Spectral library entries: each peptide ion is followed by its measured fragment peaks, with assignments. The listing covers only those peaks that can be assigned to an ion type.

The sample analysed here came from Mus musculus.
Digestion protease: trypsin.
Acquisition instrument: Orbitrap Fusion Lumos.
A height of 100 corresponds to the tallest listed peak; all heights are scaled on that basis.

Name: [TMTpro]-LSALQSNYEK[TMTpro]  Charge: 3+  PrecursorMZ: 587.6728
136.075 20 immonium Y
185.128 2 internal-AL
198.087 3 internal-QS-H2O
202.082 4 internal-SN
216.097 2 internal-QS
242.149 3 internal-LQ
305.214 20 cleaved tag
390.303 9 a1
418.298 29 b1
451.319 65 y1
477.334 1 a2
487.320 11 b2-H2O
505.329 29 b2
548.372 46 a3
558.356 17 b3-H2O
562.351 11 y2-H2O
576.366 100 b3
580.361 34 y2
661.455 10 a4
689.450 44 b4
743.424 13 y3
817.508 10 b5
840.440 3 y4-NH3
857.466 4 y4
886.527 4 b6-H2O
904.538 2 b6
927.473 3 y5-NH3
944.498 4 y5
Match confidence: firm, 99%

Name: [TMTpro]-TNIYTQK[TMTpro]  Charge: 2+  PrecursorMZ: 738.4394
136.075 59 immonium Y
305.214 65 cleaved tag
378.266 22 a1
406.261 56 b1
451.319 66 y1
492.309 11 a2
520.304 100 b2
562.350 7 y2-NH3
579.378 24 y2
605.393 56 a3
633.388 64 b3
680.424 54 y3
768.456 15 a4
796.451 47 b4
843.488 31 y4
897.501 19 b5
956.570 8 y5
1025.555 10 b6
1070.618 7 y6
Match confidence: firm, 99%

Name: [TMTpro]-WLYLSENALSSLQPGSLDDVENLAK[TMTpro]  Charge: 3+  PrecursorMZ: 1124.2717
136.075 41 immonium Y
155.081 8 internal-PG
159.091 14 immonium W
173.128 11 internal-LS-CO
183.112 6 internal-LS-H2O
199.071 12 internal-SE-H2O
201.122 13 internal-LS
217.081 12 internal-SE
226.118 9 internal-QP
228.134 10 internal-NL
242.113 9 internal-PGS
305.214 34 cleaved tag
331.124 21 internal-SEN
451.319 62 y1
463.298 13 a1
470.224 18 internal-PGSLD
491.293 36 b1
522.356 31 y2
585.250 12 internal-PGSLDD
604.377 83 b2
635.439 16 y3
767.440 100 b3
878.519 14 y5
880.523 83 b4
967.557 18 b5
1096.599 12 b6
1210.633 31 b7
1281.679 57 b8
1543.828 10 y12-H2O
Match confidence: firm, 99%

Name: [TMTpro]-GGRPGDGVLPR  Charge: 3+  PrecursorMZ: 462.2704
112.087 14 immonium R-NH3
157.108 7 y1-H2O
158.092 28 y1-NH3
175.119 100 y1
255.145 26 y2-NH3
272.171 14 y2
305.214 57 cleaved tag
362.237 15 b1
541.345 26 y5
558.331 4 b3-NH3
713.392 7 y7
810.445 19 y8
Match confidence: firm, 99%